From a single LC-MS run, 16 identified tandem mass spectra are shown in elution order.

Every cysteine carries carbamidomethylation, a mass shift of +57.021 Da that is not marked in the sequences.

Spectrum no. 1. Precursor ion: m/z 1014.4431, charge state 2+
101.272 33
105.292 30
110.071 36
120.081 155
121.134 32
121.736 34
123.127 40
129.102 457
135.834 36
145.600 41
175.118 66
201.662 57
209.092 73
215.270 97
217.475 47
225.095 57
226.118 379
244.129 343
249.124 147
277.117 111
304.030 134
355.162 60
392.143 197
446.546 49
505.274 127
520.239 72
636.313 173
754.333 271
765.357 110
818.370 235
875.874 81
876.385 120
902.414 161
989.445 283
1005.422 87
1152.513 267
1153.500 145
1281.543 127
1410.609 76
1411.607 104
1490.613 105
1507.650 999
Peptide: FEDKPEEYSHEMTQTR picked at isotope +1, probability 0.99
Fragment annotation: [(110.071, "imm. H"), (120.081, "imm. F"), (175.118, "y1"), (244.129, "int. DK"), (249.124, "a2"), (277.117, "b2"), (392.143, "b3"), (505.274, "y4"), (520.239, "b4"), (636.313, "y5"), (754.333, "y12^2"), (765.357, "y6"), (818.370, "y13^2"), (875.874, "y14^2"), (902.414, "y7"), (989.445, "y8"), (1005.422, "parent-NH3^2"), (1152.513, "y9"), (1281.543, "y10"), (1410.609, "y11"), (1411.607, "y11 M+1"), (1490.613, "y12-NH3"), (1507.650, "y12")]

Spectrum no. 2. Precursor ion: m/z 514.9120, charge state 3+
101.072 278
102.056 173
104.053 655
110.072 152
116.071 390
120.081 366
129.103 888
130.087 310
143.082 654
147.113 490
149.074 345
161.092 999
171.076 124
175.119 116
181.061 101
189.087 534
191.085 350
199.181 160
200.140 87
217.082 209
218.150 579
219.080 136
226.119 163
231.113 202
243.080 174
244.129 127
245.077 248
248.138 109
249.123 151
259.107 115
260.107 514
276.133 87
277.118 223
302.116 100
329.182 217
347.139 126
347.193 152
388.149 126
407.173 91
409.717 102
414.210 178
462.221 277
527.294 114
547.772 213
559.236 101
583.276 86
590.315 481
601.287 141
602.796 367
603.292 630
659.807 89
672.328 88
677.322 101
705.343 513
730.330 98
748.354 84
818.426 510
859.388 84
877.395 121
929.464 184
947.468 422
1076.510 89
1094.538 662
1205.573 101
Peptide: TSMQFELDKDEAK picked at isotope +1, probability 0.99
Fragment annotation: [(101.072, "imm. Q"), (102.056, "imm. E"), (104.053, "imm. M"), (120.081, "imm. F"), (129.103, "y1-H2O"), (130.087, "y1-NH3"), (147.113, "y1"), (161.092, "a2"), (171.076, "b2-H2O"), (189.087, "b2"), (191.085, "int. SM-CO"), (200.140, "y2-H2O"), (217.082, "int. DE-CO"), (218.150, "y2"), (219.080, "int. SM"), (244.129, "int. DK"), (245.077, "int. DE"), (248.138, "int. QF-CO"), (249.123, "int. FE-CO"), (259.107, "int. FE-H2O"), (260.107, "int. MQ"), (276.133, "int. QF"), (277.118, "int. FE"), (302.116, "b3-H2O"), (329.182, "y3-H2O"), (347.139, "int. SMQ"), (347.193, "y3"), (407.173, "int. MQF"), (409.717, "y7^2"), (462.221, "y4"), (547.772, "y9^2"), (590.315, "y5"), (602.796, "y10-H2O^2"), (603.292, "y10-NH3^2"), (677.322, "y11^2"), (705.343, "y6"), (818.426, "y7"), (929.464, "y8-H2O"), (947.468, "y8"), (1094.538, "y9"), (1205.573, "y10-NH3")]

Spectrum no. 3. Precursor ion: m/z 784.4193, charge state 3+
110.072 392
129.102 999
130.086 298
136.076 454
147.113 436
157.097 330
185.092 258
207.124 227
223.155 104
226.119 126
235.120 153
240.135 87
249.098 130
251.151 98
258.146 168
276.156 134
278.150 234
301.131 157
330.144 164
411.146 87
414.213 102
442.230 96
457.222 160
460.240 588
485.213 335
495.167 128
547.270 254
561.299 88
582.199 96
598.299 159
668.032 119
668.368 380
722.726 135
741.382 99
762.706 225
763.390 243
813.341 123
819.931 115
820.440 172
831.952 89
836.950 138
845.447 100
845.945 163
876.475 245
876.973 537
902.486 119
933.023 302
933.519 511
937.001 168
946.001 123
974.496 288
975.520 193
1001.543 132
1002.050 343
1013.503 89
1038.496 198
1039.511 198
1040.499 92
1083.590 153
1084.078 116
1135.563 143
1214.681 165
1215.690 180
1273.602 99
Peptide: SPYHIIIRPHPQSYISPSEK picked at isotope +2, probability 0.99
Fragment annotation: [(110.072, "imm. H"), (129.102, "y1-H2O"), (130.086, "y1-NH3"), (136.076, "imm. Y"), (147.113, "y1"), (157.097, "a2"), (185.092, "b2"), (207.124, "int. PH-CO"), (223.155, "int. HI-CO"), (226.119, "int. PQ"), (235.120, "int. PH"), (251.151, "int. HI"), (258.146, "y2-H2O"), (276.156, "y2"), (301.131, "int. YH"), (330.144, "b3-H2O"), (414.213, "int. YHI"), (442.230, "y4-H2O"), (457.222, "a4"), (460.240, "y4"), (485.213, "b4"), (547.270, "y5"), (598.299, "b5"), (668.032, "y17^3"), (668.368, "y17^3 M+1"), (763.390, "y13^2"), (819.931, "y14^2"), (820.440, "y14^2 M+1"), (845.447, "b14^2"), (845.945, "b14^2 M+1"), (876.475, "y15^2"), (876.973, "y15^2 M+1"), (933.023, "y16^2"), (933.519, "y16^2 M+1"), (937.001, "b16-NH3^2"), (1001.543, "y17^2"), (1002.050, "y17^2 M+1"), (1135.563, "y10"), (1214.681, "b10"), (1215.690, "b10 M+1")]

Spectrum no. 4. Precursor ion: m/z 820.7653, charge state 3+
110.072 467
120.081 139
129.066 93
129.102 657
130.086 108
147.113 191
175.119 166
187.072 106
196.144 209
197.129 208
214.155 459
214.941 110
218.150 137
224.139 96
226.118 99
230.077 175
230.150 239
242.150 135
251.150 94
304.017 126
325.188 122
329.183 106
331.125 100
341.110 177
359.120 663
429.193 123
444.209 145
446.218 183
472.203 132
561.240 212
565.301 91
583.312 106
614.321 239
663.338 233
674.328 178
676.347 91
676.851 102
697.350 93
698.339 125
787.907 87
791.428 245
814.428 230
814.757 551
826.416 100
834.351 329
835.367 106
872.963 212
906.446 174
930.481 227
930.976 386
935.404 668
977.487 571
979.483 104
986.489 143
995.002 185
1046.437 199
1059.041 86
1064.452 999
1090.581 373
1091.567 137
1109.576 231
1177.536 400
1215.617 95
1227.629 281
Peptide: QITKEN(deam)GIFSIHLADKSTEQAK picked at isotope +1, probability 0.90
Fragment annotation: [(110.072, "imm. H"), (120.081, "imm. F"), (129.102, "y1-H2O"), (130.086, "y1-NH3"), (147.113, "y1"), (187.072, "int. AD"), (214.155, "a2"), (218.150, "y2"), (224.139, "b2-H2O"), (230.150, "int. TK"), (242.150, "b2"), (251.150, "int. IH"), (325.188, "b3-H2O"), (329.183, "y3-NH3"), (583.312, "b5-NH3"), (614.321, "y11^2"), (663.338, "y6"), (676.347, "b12-H2O^2"), (676.851, "b12-NH3^2"), (697.350, "b6-H2O"), (698.339, "b6-NH3"), (787.907, "y14^2"), (791.428, "y7"), (814.428, "parent-H2O^3"), (814.757, "parent-NH3^3"), (826.416, "b15-NH3^2"), (872.963, "y16^2"), (906.446, "y8"), (930.481, "y17^2"), (930.976, "y17^2 M+1"), (977.487, "y9"), (986.489, "y18-NH3^2"), (995.002, "y18^2"), (1059.041, "y19^2"), (1090.581, "y10"), (1109.576, "y20^2"), (1215.617, "b11-NH3"), (1227.629, "y11")]

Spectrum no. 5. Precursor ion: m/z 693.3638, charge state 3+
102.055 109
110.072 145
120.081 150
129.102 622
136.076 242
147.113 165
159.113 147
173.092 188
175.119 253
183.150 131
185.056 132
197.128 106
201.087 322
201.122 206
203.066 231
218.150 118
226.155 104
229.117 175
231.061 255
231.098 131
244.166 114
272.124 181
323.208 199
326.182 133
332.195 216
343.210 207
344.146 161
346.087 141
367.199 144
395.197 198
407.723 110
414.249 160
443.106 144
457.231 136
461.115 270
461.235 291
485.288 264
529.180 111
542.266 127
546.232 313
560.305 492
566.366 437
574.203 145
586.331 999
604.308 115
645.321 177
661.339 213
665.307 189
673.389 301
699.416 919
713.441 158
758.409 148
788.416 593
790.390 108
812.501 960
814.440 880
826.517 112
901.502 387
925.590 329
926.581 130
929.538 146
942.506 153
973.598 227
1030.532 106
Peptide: LKDSSNLTSTELDIVENAK picked at isotope +1, probability 0.99
Fragment annotation: [(102.055, "imm. E"), (129.102, "y1-H2O"), (147.113, "y1"), (201.122, "y2-NH3"), (218.150, "y2"), (332.195, "y3"), (457.231, "int. DIVE"), (461.235, "y4"), (560.305, "y5"), (645.321, "b6"), (673.389, "y6"), (758.409, "b7"), (788.416, "y7"), (901.502, "y8"), (1030.532, "y9")]

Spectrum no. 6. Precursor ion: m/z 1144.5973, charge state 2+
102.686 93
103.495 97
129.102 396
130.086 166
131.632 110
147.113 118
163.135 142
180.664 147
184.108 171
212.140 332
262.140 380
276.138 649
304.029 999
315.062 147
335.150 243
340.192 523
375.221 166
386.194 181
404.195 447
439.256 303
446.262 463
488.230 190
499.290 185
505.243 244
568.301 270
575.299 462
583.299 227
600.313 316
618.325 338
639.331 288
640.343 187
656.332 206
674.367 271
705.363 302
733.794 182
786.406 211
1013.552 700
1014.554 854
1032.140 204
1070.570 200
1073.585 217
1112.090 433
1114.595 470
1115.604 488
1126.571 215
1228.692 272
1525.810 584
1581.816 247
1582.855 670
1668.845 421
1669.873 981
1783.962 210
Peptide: M(ox)KQTISGPAEITPLEVEALDK picked at isotope +2, probability 0.99
Fragment annotation: [(129.102, "y1-H2O"), (130.086, "y1-NH3"), (147.113, "y1"), (212.140, "b2-CH4SO"), (262.140, "y2"), (276.138, "b2"), (375.221, "y3"), (404.195, "b3"), (439.256, "int. PLEV"), (446.262, "y4"), (505.243, "b4"), (575.299, "y5"), (600.313, "b5-H2O"), (618.325, "b5"), (639.331, "int. PLEVEA"), (674.367, "y6"), (705.363, "b6"), (1013.552, "y9"), (1014.554, "y9 M+1"), (1114.595, "y10"), (1115.604, "y10 M+1"), (1581.816, "y15"), (1668.845, "y16")]

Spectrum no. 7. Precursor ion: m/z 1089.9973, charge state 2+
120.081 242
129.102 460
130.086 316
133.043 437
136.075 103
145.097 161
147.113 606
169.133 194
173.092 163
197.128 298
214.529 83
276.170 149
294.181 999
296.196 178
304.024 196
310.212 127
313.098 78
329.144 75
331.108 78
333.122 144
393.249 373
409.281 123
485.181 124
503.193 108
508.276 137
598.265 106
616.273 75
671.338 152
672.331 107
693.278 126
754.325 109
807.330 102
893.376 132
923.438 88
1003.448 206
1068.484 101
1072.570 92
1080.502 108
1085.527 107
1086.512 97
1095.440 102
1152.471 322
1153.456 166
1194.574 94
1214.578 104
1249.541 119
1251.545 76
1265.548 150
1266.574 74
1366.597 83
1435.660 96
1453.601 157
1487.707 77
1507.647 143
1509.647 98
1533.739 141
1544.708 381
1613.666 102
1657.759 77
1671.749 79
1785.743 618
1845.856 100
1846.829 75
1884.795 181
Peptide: TACSTLGCLEREEYDVFK picked at isotope +1, probability 0.99
Fragment annotation: [(120.081, "imm. F"), (129.102, "y1-H2O"), (130.086, "y1-NH3"), (133.043, "imm. C(cam)"), (136.075, "imm. Y"), (145.097, "a2"), (147.113, "y1"), (173.092, "b2"), (276.170, "y2-H2O"), (294.181, "y2"), (333.122, "b3"), (393.249, "y3"), (503.193, "b5-H2O"), (508.276, "y4"), (616.273, "b6-H2O"), (671.338, "y5"), (754.325, "b13^2"), (893.376, "b15^2"), (923.438, "y15^2"), (1003.448, "y16^2"), (1080.502, "parent-H2O^2"), (1085.527, "y8"), (1214.578, "y9"), (1507.647, "b13"), (1544.708, "y12"), (1785.743, "b15"), (1845.856, "y15"), (1884.795, "b16")]

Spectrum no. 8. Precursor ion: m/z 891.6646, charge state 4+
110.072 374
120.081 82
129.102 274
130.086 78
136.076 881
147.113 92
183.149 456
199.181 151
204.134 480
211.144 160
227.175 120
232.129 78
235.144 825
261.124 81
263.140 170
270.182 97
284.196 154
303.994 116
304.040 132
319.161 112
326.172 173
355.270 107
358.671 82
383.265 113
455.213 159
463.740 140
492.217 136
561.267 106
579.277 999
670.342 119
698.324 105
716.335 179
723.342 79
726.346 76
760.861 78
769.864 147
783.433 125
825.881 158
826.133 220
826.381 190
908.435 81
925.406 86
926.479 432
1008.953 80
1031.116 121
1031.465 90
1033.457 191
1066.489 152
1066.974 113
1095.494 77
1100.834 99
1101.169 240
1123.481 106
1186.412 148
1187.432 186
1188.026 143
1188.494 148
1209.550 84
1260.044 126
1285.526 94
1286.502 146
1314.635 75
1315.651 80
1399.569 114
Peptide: VYPIDESKITEEATHSWYEDNEPLHPYDGK picked at isotope +1, probability 0.90
Fragment annotation: [(110.072, "imm. H"), (129.102, "y1-H2O"), (130.086, "y1-NH3"), (136.076, "imm. Y"), (147.113, "y1"), (183.149, "int. PI-CO"), (204.134, "y2"), (211.144, "int. PI"), (235.144, "a2"), (261.124, "int. YP"), (263.140, "b2"), (319.161, "y3"), (326.172, "int. PID"), (358.671, "y6^2"), (455.213, "int. PIDE"), (463.740, "y8^2"), (561.267, "y5-H2O"), (579.277, "y5"), (670.342, "int. PIDESK"), (698.324, "y6-H2O"), (716.335, "y6"), (723.342, "int. PLHPYD"), (825.881, "y28^4"), (826.133, "y28^4 M+1"), (826.381, "y28^4 M+2"), (925.406, "y15^2"), (926.479, "y8"), (1100.834, "y28^3"), (1101.169, "y28^3 M+1")]

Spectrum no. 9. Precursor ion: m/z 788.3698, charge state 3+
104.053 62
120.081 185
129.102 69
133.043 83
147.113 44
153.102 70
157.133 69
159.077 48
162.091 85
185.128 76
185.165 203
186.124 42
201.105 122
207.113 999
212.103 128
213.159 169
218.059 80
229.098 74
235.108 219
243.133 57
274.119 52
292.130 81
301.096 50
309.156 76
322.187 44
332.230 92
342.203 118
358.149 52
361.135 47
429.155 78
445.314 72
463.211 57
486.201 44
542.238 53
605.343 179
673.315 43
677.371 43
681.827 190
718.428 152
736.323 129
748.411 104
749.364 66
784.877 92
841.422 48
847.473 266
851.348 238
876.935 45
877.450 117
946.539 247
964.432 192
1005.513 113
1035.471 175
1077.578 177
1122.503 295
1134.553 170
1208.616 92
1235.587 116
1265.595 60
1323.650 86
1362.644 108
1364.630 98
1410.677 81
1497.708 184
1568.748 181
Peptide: SFGCGTAIASSDMMVELCLGKK picked at isotope +1, probability 0.99
Fragment annotation: [(104.053, "imm. M"), (120.081, "imm. F"), (129.102, "y1-H2O"), (133.043, "imm. C(cam)"), (147.113, "y1"), (157.133, "int. AI-CO"), (159.077, "int. GT"), (185.128, "int. AI"), (186.124, "int. GK"), (207.113, "a2"), (218.059, "int. GC"), (235.108, "b2"), (243.133, "int. EL"), (274.119, "b3-H2O"), (292.130, "b3"), (332.230, "y3"), (342.203, "int. VEL"), (361.135, "int. ASSD"), (445.314, "y4"), (605.343, "y5"), (718.428, "y6"), (749.364, "y13^2"), (784.877, "y14^2"), (841.422, "y15^2"), (847.473, "y7"), (876.935, "y16^2"), (946.539, "y8"), (1077.578, "y9"), (1208.616, "y10"), (1323.650, "y11"), (1410.677, "y12"), (1497.708, "y13"), (1568.748, "y14")]

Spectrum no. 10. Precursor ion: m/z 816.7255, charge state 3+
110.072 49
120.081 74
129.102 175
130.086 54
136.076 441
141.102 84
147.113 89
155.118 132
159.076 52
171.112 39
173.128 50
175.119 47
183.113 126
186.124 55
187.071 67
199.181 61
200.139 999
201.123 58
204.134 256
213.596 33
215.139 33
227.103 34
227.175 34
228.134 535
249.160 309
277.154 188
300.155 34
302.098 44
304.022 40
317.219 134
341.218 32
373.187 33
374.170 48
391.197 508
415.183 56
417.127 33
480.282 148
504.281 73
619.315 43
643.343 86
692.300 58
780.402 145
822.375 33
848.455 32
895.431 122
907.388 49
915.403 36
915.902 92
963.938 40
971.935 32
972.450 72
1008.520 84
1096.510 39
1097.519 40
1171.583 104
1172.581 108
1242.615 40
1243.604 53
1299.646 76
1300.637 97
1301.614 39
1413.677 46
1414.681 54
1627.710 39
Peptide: NIYILGEDDNGAYIDHYYLGK picked at isotope +2, probability 0.99
Fragment annotation: [(110.072, "imm. H"), (129.102, "y1-H2O"), (130.086, "y1-NH3"), (136.076, "imm. Y"), (147.113, "y1"), (159.076, "int. GE-CO"), (171.112, "int. LG"), (186.124, "y2-H2O"), (187.071, "int. GE"), (199.181, "int. IL-CO"), (200.139, "a2"), (204.134, "y2"), (227.175, "int. IL"), (228.134, "b2"), (249.160, "int. IY-CO"), (277.154, "int. IY"), (300.155, "int. LGE"), (302.098, "int. GED"), (317.219, "y3"), (373.187, "b3-H2O"), (374.170, "b3-NH3"), (391.197, "b3"), (415.183, "int. LGED"), (417.127, "int. GEDD"), (480.282, "y4"), (504.281, "b4"), (643.343, "y5"), (780.402, "y6"), (822.375, "y14^2"), (895.431, "y7"), (915.403, "y16^2"), (915.902, "y16^2 M+1"), (971.935, "y17^2"), (1008.520, "y8"), (1171.583, "y9"), (1172.581, "y9 M+1"), (1242.615, "y10"), (1299.646, "y11"), (1413.677, "y12"), (1414.681, "y12 M+1")]

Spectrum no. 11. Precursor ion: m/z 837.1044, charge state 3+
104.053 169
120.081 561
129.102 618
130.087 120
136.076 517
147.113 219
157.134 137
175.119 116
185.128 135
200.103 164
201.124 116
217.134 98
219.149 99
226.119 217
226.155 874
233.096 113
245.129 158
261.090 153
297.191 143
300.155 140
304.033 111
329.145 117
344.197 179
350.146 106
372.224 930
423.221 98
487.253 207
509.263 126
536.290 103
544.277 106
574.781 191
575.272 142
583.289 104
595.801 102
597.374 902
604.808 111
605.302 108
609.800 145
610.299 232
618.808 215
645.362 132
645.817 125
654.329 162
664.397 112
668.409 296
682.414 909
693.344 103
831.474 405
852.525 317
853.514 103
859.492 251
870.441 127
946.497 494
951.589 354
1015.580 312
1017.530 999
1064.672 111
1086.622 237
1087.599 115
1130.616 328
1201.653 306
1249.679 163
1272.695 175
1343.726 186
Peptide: QAESKPFVFMAAALADYAPKPQK picked at isotope +1, probability 0.99
Fragment annotation: [(104.053, "imm. M"), (120.081, "imm. F"), (129.102, "y1-H2O"), (130.087, "y1-NH3"), (136.076, "imm. Y"), (147.113, "y1"), (157.134, "int. AL-CO"), (185.128, "int. AL"), (200.103, "b2"), (217.134, "int. PF-CO"), (226.119, "int. PQ"), (226.155, "int. KP"), (245.129, "int. PF"), (297.191, "int. APK"), (300.155, "int. LAD"), (329.145, "b3"), (344.197, "int. PFV"), (372.224, "y3"), (509.263, "y9^2"), (544.277, "b5"), (574.781, "b10-NH3^2"), (583.289, "b10^2"), (597.374, "y5"), (609.800, "b11-H2O^2"), (610.299, "b11-NH3^2"), (618.808, "b11^2"), (645.817, "b12-NH3^2"), (654.329, "b12^2"), (668.409, "y6"), (693.344, "int. PFVFMA"), (831.474, "y7"), (870.441, "b8-NH3"), (946.497, "y8"), (1017.530, "y9"), (1130.616, "y10"), (1201.653, "y11"), (1272.695, "y12"), (1343.726, "y13")]

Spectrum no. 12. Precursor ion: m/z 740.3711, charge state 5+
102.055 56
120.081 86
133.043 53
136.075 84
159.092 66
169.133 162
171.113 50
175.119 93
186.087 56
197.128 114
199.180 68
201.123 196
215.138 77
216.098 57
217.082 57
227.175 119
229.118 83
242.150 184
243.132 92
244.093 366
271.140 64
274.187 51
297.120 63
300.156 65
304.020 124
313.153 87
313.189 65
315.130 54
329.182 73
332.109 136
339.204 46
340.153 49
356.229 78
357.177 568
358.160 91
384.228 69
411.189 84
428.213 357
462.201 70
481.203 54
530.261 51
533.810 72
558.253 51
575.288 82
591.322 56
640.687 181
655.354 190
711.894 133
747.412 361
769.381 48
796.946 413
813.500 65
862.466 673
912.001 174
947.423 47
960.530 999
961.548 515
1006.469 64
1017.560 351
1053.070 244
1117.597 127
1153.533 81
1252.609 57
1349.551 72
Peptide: AGIAASTGSACASEDLEANPVMVAIGADRELAHTAIR picked at isotope +2, probability 0.99
Fragment annotation: [(102.055, "imm. E"), (133.043, "imm. C(cam)"), (169.133, "int. PV-CO"), (171.113, "int. GI"), (175.119, "y1"), (186.087, "int. AN"), (197.128, "int. PV"), (201.123, "int. DL-CO"), (215.138, "int. LE-CO"), (216.098, "int. GSA"), (217.082, "int. SE"), (229.118, "int. DL"), (242.150, "b3"), (243.132, "int. LE"), (244.093, "int. GAD"), (297.120, "int. EAN-H2O"), (313.189, "b4"), (315.130, "int. EAN"), (332.109, "int. SED"), (340.153, "int. EDL-H2O"), (356.229, "a5"), (357.177, "int. IGAD"), (358.160, "int. EDL"), (384.228, "b5"), (428.213, "int. LEAN"), (533.810, "y9^2"), (591.322, "y10^2"), (640.687, "y18^3"), (655.354, "y12^2"), (711.894, "y13^2"), (747.412, "y14^2"), (769.381, "b10-H2O"), (796.946, "y15^2"), (862.466, "y16^2"), (912.001, "y17^2"), (947.423, "b11"), (960.530, "y18^2"), (1017.560, "y19^2"), (1053.070, "y20^2"), (1117.597, "y21^2"), (1349.551, "b15")]

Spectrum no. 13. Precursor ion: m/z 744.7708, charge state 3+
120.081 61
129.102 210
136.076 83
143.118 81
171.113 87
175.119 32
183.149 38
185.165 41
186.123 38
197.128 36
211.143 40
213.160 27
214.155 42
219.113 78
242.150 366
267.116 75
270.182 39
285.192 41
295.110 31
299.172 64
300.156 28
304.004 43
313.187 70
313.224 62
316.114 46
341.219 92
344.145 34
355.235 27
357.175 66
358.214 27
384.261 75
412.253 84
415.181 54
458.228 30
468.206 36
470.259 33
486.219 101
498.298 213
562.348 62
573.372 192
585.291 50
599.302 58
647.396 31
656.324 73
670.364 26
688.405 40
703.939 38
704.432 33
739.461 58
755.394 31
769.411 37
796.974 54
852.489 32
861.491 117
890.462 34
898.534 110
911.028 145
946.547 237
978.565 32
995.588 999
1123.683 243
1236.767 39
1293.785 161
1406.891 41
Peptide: AGIVAVEDALGIKPPLN(deam)AILTR, probability 0.99
Fragment annotation: [(143.118, "int. GI-CO"), (171.113, "int. GI"), (175.119, "y1"), (183.149, "int. PL-CO"), (185.165, "int. IV-CO"), (186.123, "y3-H2O^2"), (211.143, "int. PL"), (213.160, "int. IV"), (214.155, "a3"), (242.150, "b3"), (270.182, "int. GIV"), (300.156, "int. AVE"), (313.224, "a4"), (316.114, "int. EDA"), (341.219, "b4"), (344.145, "int. VED"), (355.235, "int. ALGI"), (357.175, "int. DALG"), (384.261, "a5"), (412.253, "b5"), (415.181, "int. AVED"), (498.298, "y9^2"), (562.348, "y10^2"), (573.372, "y5"), (647.396, "y12^2"), (688.405, "y6"), (703.939, "y13^2"), (739.461, "y14^2"), (755.394, "b8"), (796.974, "y15^2"), (852.489, "y16-H2O^2"), (861.491, "y16^2"), (898.534, "y8"), (911.028, "y17^2"), (946.547, "y18^2"), (978.565, "y9-NH3"), (995.588, "y9"), (1123.683, "y10"), (1236.767, "y11"), (1293.785, "y12")]

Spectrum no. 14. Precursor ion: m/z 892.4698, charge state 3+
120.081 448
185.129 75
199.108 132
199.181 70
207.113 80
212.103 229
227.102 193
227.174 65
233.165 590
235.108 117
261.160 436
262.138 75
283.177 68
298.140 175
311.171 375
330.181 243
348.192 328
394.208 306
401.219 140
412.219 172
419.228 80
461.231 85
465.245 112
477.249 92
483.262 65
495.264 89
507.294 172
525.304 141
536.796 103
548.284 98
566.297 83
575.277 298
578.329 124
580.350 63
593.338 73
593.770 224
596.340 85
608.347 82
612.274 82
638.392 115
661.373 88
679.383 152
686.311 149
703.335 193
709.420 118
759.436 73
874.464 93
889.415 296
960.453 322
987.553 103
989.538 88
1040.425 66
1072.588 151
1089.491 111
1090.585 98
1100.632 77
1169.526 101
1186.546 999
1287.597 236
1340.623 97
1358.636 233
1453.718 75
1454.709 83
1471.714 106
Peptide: FLSFLAPNVTIIATPEAWQNAQDK picked at isotope +1, probability 0.99
Fragment annotation: [(120.081, "imm. F"), (185.129, "int. LA"), (199.108, "int. TP"), (199.181, "int. II-CO"), (207.113, "int. SF-CO"), (212.103, "int. PN"), (227.102, "int. PE"), (227.174, "int. II"), (233.165, "a2"), (235.108, "int. SF"), (261.160, "b2"), (262.138, "y2"), (298.140, "int. PEA"), (311.171, "int. PNV"), (330.181, "b3-H2O"), (348.192, "b3"), (412.219, "int. PNVT"), (419.228, "int. SFLA"), (461.231, "y4"), (477.249, "b4-H2O"), (495.264, "b4"), (525.304, "int. PNVTI"), (575.277, "y5"), (580.350, "a5"), (593.770, "y10^2"), (608.347, "b5"), (612.274, "int. PEAWQ"), (661.373, "b6-H2O"), (679.383, "b6"), (686.311, "y6-NH3"), (703.335, "y6"), (889.415, "y7"), (960.453, "y8"), (989.538, "b9"), (1072.588, "b10-H2O"), (1089.491, "y9"), (1090.585, "b10"), (1169.526, "y10-NH3"), (1186.546, "y10"), (1287.597, "y11"), (1340.623, "y12-H2O"), (1358.636, "y12"), (1453.718, "y13-H2O"), (1454.709, "y13-NH3"), (1471.714, "y13")]

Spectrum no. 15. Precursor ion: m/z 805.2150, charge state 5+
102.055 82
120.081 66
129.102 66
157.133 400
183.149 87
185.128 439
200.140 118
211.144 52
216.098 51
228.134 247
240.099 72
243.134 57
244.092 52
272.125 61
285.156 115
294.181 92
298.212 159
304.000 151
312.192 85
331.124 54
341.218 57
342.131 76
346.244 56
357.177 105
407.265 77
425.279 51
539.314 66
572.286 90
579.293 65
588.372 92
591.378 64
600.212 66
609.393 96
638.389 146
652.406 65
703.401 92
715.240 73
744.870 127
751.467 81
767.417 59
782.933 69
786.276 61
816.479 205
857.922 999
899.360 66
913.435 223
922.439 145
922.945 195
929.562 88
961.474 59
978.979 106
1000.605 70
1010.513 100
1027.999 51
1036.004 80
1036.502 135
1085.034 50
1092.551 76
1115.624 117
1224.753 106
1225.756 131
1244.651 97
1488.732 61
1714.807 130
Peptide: AILPLTINVEQDSQDSILNIEPEDEEDAILDELAKK picked at isotope +1, probability 0.85
Fragment annotation: [(102.055, "imm. E"), (129.102, "y1-H2O"), (157.133, "a2"), (183.149, "int. LP-CO"), (185.128, "b2"), (200.140, "int. AK"), (211.144, "int. LP"), (216.098, "int. SQ"), (228.134, "int. IN"), (243.134, "int. IE"), (244.092, "int. QD"), (294.181, "int. PLT-H2O"), (298.212, "b3"), (312.192, "int. PLT"), (331.124, "int. QDS"), (341.218, "int. ILN"), (342.131, "int. PED"), (346.244, "y3"), (357.177, "int. VEQ"), (539.314, "int. PLTIN"), (572.286, "y15^3"), (588.372, "y5"), (591.378, "b6-H2O"), (600.212, "int. PEDEE"), (609.393, "b6"), (638.389, "int. PLTINV"), (703.401, "y6"), (715.240, "int. PEDEED"), (744.870, "y13^2"), (816.479, "y7"), (857.922, "y15^2"), (913.435, "y16-H2O^2"), (922.439, "y16^2"), (922.945, "y16^2 M+1"), (929.562, "y8"), (978.979, "y17^2"), (1000.605, "y9"), (1036.004, "y18^2"), (1036.502, "y18^2 M+1"), (1092.551, "y19^2"), (1115.624, "y10"), (1244.651, "y11"), (1488.732, "y13"), (1714.807, "y15")]

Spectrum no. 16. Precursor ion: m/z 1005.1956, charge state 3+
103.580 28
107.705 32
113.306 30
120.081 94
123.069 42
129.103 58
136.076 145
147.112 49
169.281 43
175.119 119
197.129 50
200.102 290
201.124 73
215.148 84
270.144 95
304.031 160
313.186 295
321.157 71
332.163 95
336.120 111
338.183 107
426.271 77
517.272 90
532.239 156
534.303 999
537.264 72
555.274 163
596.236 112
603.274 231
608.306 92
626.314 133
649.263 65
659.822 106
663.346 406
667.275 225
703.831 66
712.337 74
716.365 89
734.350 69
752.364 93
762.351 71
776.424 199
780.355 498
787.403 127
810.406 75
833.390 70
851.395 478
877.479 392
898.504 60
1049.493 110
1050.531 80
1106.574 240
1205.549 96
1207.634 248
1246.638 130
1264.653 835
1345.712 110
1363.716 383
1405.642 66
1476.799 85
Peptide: N(deam)GYLM(ox)AIAPTSSISILVGTTQTIEPVYR picked at isotope +1, probability 0.90
Fragment annotation: [(136.076, "imm. Y"), (175.119, "y1"), (197.129, "int. PV"), (201.124, "int. SI"), (270.144, "int. APT"), (321.157, "y2-NH3"), (332.163, "int. LM(ox)A"), (336.120, "b3"), (338.183, "y2"), (517.272, "y4-NH3"), (532.239, "b5-CH4SO"), (534.303, "y4"), (596.236, "b5"), (603.274, "b6-CH4SO"), (649.263, "b6-H2O"), (663.346, "y5"), (667.275, "b6"), (716.365, "b7-CH4SO"), (752.364, "a7"), (762.351, "b7-H2O"), (776.424, "y6"), (780.355, "b7"), (787.403, "b8-CH4SO"), (833.390, "b8-H2O"), (851.395, "b8"), (877.479, "y7"), (1049.493, "b10"), (1106.574, "y9"), (1205.549, "b12-H2O"), (1207.634, "y10"), (1246.638, "y11-H2O"), (1264.653, "y11"), (1345.712, "y12-H2O"), (1363.716, "y12"), (1405.642, "b14-H2O"), (1476.799, "y13")]

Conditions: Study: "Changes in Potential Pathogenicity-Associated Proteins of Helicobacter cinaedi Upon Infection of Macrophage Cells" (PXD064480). Sample source (organism): Helicobacter cinaedi CCUG 18818 = ATCC BAA-847. Recorded for this sample: strain: ATCC BAA-847. Proteolytic enzyme: trypsin. The instrument was Q Exactive HF.